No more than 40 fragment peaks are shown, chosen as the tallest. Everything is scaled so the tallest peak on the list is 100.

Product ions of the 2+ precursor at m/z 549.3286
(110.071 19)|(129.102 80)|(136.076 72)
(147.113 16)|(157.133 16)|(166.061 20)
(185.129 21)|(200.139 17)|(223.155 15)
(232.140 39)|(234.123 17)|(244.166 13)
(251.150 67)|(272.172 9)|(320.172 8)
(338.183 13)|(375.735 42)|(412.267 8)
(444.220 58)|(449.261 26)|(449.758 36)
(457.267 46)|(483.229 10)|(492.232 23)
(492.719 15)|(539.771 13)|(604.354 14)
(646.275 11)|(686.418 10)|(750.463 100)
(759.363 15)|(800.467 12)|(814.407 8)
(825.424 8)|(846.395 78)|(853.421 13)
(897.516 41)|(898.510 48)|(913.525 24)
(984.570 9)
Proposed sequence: LAYPIQHKK, secure, 99%
Monoisotopic mass: 1096.6393 Da | Bonds covered: 5 of 8 | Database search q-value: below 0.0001 | Species: Cellulophaga lytica | Measured neutral mass: 1096.643 Da | Residues whose order the peaks leave open: P4-Q6, H7-K8
Assigned peaks:
(110.071 19) = Imm-H|(129.102 80) = y1-18|(136.076 72) = Imm-Y
(147.113 16) = y1|(157.133 16) = a2|(166.061 20) = none
(185.129 21) = b2|(200.139 17) = none|(223.155 15) = none
(232.140 39) = none|(234.123 17) = none|(244.166 13) = none
(251.150 67) = none|(272.172 9) = none|(320.172 8) = none
(338.183 13) = none|(375.735 42) = y6^2|(412.267 8) = y3
(444.220 58) = none|(449.261 26) = none|(449.758 36) = none
(457.267 46) = y7^2|(483.229 10) = none|(492.232 23) = none
(492.719 15) = none|(539.771 13) = none|(604.354 14) = PIQHK internal
(646.275 11) = none|(686.418 10) = none|(750.463 100) = y6
(759.363 15) = none|(800.467 12) = none|(814.407 8) = none
(825.424 8) = none|(846.395 78) = none|(853.421 13) = none
(897.516 41) = none|(898.510 48) = none|(913.525 24) = y7
(984.570 9) = y8
Probably mixed in: LHSISDPDGR (2+, m/z 548.77): 232.140 y2; 251.150 b2; 338.183 b3; 444.220 y4; 646.275 y6; 759.363 y7; 846.395 y8

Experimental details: Species listed for the study: Cellulophaga lytica and Pseudosulfitobacter pseudonitzschiae. Recorded for this sample: material: cells from agar colonies; medium: RMAR agar (1.2% agar). Proteins were proteolysed with trypsin. Measured on Orbitrap Exploris 480 (HCD).